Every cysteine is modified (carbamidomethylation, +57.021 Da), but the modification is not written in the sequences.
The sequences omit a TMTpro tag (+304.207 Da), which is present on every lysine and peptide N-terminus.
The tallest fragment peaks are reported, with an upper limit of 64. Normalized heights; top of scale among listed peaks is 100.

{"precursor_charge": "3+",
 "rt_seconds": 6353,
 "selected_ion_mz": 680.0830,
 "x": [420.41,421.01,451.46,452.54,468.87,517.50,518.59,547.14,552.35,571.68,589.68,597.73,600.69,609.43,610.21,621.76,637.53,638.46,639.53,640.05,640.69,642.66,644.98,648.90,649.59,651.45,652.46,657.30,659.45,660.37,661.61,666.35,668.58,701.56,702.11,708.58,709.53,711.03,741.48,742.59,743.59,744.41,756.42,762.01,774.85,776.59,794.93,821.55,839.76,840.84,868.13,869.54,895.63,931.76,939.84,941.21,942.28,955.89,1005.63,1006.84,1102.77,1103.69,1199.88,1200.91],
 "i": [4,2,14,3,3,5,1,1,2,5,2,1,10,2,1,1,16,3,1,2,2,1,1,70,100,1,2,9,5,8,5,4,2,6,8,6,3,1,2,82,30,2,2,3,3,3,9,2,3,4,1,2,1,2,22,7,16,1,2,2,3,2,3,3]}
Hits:
1. VLPQPPPPSLAWK, probability 0.99
Elemental formula: C86[13C]14H158N18[15N]4O22 | Precursor mass error: -0.0 ppm | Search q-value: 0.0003 | From protein: Cyclic nucleotide-gated channel beta-1 (Cngb1, E1AZ71) | Protein positions: 209-221 | Taxon: Mus musculus | Order not fixed by the main ion series: V1-L2, P3-Q4, P8-L10
Fragment assignments:
mz,ion
451.46,y1
637.53,y2
708.58,y3
1005.63,y6
1102.77,y7
648.90,y9^2+
517.50,b2
742.59,b4
839.76,b5
468.87,b6^2+
701.56,b11^2+
794.93,b12^2+
657.30,b10-H2O^2+
600.69,y8^2+ or b9-H2O^2+
452.54,y1 iso1
518.59,b2 iso1
638.46,y2 iso1
709.53,y3 iso1
743.59,b4 iso1
1103.69,y7 iso1

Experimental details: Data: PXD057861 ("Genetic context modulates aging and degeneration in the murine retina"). The specimen is from Mus musculus. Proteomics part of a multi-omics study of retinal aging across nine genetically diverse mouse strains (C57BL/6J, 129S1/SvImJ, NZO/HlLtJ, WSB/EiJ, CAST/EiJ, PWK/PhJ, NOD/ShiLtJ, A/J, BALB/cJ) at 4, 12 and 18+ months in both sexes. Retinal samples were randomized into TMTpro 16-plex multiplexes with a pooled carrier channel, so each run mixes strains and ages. The enzyme used for digestion was trypsin. Acquired on Orbitrap Eclipse with CID. MS2 resolution: low (0.5 m/z tolerance).